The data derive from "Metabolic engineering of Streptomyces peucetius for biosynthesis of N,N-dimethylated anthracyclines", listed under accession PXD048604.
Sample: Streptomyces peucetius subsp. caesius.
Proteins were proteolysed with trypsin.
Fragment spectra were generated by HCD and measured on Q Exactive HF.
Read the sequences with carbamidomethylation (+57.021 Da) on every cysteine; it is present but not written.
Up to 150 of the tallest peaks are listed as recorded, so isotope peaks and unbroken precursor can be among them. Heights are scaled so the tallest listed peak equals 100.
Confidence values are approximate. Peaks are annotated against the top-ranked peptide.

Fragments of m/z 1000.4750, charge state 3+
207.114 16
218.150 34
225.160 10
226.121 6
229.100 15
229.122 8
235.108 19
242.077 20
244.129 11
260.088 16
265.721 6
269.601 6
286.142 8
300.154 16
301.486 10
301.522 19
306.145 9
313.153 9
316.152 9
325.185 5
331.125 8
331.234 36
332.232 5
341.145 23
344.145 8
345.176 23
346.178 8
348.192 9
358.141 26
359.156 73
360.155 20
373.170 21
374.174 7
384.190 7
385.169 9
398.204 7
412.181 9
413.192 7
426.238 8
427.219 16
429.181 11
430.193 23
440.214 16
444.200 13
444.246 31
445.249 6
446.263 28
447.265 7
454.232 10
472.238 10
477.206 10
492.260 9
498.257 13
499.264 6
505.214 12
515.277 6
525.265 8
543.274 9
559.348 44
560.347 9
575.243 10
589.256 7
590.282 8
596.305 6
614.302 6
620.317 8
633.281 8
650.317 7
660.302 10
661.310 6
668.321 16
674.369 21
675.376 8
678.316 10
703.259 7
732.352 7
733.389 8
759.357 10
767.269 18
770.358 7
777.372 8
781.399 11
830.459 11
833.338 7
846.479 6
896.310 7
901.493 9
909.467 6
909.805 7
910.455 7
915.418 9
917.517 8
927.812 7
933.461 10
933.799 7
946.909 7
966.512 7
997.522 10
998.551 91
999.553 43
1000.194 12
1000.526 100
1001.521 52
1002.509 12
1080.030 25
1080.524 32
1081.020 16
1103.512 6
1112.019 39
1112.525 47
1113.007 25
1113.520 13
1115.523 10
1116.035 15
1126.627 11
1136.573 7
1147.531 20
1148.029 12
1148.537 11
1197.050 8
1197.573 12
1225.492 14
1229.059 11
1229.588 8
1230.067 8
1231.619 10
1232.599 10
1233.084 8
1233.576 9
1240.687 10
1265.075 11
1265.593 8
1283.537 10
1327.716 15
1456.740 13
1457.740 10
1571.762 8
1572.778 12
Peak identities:
218.150  y2
226.121  b3-18
242.077  internal GSD-18
244.129  b3
260.088  internal GSD
300.154  internal DIA
306.145  internal AYA
316.152  internal SDI
325.185  internal PAGV
331.125  internal ESN
331.234  y3
341.145  b4-18
344.145  internal DID
348.192  internal IAY
358.141  internal PME
359.156  b4
373.170  internal GSDI
374.174  internal GSDI 13C
429.181  internal APME
440.214  internal PAGVD
444.246  a5
445.249  a5 13C
446.263  y4
447.265  y4 13C
454.232  b5-18
472.238  b5
515.277  a6
525.265  b6-18
543.274  b6
559.348  y5
560.347  y5 13C
674.369  y6
675.376  y6 13C
759.357  b8-18
767.269  internal PMEFM[Oxidation]D
777.372  b8
830.459  y8
901.493  y9
933.461  y17^2+
998.551  y10
999.553  y10 13C
1103.512  y20-17^2+
1112.019  y20^2+
1112.525  y20^2+ 13C
1126.627  y11
1147.531  y21^2+
1148.029  y21^2+ 13C
1148.537  y21^2+ 13C2
1229.059  y22^2+
1240.687  y12
1327.716  y13
1456.740  y14
1457.740  y14 13C
1571.762  y15
1572.778  y15 13C
Leading candidate: VGSDIAYAPMEFM[Oxidation]DESNKPAGVDIDIAK, 0.70; or VGSDIAYAPM[Oxidation]EFMDESNKPAGVDIDIAK, 0.25
Neutral mass: 2998.403 Da